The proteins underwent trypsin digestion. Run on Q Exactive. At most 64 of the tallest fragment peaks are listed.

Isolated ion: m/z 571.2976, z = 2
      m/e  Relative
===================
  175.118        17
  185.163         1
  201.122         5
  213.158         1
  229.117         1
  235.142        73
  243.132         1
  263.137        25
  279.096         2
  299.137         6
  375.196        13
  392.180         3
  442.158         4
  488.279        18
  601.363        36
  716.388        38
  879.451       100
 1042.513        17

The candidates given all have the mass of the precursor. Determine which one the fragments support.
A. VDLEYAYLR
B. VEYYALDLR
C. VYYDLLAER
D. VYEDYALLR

Choose C, VYYDLLAER. How many b and y ions does each candidate match? 2 for A, 4 for B, 8 for C and 5 for D.

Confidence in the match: 0.99
Marked peaks: 175.12 [y1], 201.12 [internal-DL-CO], 229.12 [internal-DL], 235.14 [a2], 263.14 [b2], 279.10 [internal-YD], 375.20 [y3], 392.18 [internal-YDL], 442.16 [internal-YYD], 488.28 [y4], 601.36 [y5], 716.39 [y6], 879.45 [y7], 1042.51 [y8]